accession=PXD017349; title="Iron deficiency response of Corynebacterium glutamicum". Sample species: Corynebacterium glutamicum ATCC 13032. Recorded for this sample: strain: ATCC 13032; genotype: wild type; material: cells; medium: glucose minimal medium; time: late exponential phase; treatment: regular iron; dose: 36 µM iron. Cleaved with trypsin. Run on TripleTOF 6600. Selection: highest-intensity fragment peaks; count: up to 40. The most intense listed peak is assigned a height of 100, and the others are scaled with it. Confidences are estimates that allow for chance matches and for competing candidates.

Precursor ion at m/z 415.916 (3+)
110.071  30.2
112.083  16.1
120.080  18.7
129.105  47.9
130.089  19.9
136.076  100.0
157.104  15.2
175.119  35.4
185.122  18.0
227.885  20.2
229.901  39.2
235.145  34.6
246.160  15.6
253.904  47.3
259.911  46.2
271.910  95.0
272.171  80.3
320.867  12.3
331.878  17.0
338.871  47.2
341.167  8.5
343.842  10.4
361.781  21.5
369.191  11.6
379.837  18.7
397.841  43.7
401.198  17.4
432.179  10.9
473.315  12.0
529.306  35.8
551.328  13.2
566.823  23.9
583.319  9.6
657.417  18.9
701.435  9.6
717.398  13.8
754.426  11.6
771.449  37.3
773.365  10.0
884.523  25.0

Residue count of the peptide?
10 residues long.

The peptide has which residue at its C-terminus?
That is arginine (R).

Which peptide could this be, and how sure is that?
VYVINKKEPR
Confidence in the match: confident, 99%

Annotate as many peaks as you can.
136.076 -> imm(Y), 272.171 -> y2, 771.449 -> y6, 529.306 -> y4, 175.119 -> y1, 235.145 -> a2, 884.523 -> y7, 657.417 -> y5, 754.426 -> y6-NH3

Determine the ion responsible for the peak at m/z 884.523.
The ion at m/z 884.523 is y7, corresponding to the last 7 residues (INKKEPR), charge 1+.

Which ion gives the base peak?
It is imm(Y) at m/z 136.076: the immonium ion of tyrosine.

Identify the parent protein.
Large ribosomal subunit protein bL36 (rpmJ, P61173), residues 25 to 34.